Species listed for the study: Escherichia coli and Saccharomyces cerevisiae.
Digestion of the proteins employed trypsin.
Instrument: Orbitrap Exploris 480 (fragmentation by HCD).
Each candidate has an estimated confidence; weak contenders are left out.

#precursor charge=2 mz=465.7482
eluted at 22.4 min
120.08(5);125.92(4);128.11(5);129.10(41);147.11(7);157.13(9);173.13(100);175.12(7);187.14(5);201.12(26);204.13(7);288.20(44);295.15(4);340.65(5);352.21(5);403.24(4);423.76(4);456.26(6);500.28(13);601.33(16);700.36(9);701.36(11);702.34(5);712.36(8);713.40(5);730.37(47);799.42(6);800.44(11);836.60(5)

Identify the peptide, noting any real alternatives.
1. TVETPDLR 0.99

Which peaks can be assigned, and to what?
173.13 a2+; 730.37 y6+; 288.20 y2+; 201.12 b2+; 601.33 y5+; 500.28 y4+; 712.36 y6-H2O+; 175.12 y1+

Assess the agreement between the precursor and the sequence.
The mass error is 0.0 ppm, as the calculated m/z is 465.7482.